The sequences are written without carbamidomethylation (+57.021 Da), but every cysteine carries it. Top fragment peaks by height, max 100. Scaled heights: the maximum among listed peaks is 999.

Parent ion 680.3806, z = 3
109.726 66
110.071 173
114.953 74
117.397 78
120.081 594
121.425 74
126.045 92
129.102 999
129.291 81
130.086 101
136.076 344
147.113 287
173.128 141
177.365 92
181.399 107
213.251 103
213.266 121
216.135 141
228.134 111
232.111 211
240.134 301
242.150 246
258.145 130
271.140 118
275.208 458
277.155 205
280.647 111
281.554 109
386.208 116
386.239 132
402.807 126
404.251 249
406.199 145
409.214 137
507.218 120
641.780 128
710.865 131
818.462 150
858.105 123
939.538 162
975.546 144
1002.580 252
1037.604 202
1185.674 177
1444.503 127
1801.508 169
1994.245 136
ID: none found
Neutral mass: 2038.120 Da

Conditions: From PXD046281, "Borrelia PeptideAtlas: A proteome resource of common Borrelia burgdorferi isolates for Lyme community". The sample was taken from Borreliella burgdorferi. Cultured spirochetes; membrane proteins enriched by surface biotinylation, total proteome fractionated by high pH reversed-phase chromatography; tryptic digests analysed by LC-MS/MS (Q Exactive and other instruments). Sample conditions: run type: fraction series; strain: B31-5A4; extract: total proteome, high pH reversed-phase fractionation; fraction: fraction 11.